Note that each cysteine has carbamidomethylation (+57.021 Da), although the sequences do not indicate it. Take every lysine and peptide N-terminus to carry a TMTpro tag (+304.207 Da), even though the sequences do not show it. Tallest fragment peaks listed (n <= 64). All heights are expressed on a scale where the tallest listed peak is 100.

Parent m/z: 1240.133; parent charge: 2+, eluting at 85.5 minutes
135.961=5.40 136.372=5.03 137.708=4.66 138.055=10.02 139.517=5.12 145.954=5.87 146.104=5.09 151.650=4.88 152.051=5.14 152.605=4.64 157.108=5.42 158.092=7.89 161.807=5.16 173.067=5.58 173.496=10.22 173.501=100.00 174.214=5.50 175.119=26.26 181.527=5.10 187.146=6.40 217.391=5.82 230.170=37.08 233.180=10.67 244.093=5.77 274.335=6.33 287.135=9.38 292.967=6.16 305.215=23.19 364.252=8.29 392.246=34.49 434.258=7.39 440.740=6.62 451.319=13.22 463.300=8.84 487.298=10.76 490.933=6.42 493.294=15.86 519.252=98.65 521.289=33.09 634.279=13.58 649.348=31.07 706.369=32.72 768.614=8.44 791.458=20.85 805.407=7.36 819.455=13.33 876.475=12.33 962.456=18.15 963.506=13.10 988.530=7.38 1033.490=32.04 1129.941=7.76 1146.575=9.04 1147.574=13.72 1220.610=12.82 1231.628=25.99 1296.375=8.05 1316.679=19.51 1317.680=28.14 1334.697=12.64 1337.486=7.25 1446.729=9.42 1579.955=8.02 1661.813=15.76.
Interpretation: SEQGLGSAEGLIASLQDSQER (99%)
Calculated monoisotopic mass: 2478.2523 Da; Explained intensity: 57%; Bond coverage: 15 of 20; Protein match: Family with sequence similarity 184, member A (Fam184a, A0A8I5ZS46); Stretches of unproven order: A8-E9, S14-Q16, S18-E20
Labelled peaks: 157.11 y1-H2O, 158.09 y1-NH3, 175.12 y1, 244.09 int. QD, 287.14 y2-NH3, 305.22 whole tag, 364.25 a1, 392.25 b1, 493.29 a2, 519.25 y4, 521.29 b2, 634.28 y5, 649.35 b3, 706.37 b4, 791.46 a5, 819.46 b5, 876.48 b6, 962.46 y8, 963.51 b7, 1033.49 y9, 1146.58 y10, 1220.61 b10, 1231.63 prec-NH3++, 1316.68 y12, 1317.68 y12 13C

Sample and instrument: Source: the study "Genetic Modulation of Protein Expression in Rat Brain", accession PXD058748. Biological source: Rattus norvegicus. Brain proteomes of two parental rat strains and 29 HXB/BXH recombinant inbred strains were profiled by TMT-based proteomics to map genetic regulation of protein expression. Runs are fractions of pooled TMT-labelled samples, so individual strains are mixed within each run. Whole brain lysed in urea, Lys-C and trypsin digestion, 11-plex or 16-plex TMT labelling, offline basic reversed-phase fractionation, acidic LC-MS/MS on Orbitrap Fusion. Experimental condition: material: whole brain. Peptides were produced with trypsin as the protease. Acquisition: HCD on Orbitrap Fusion.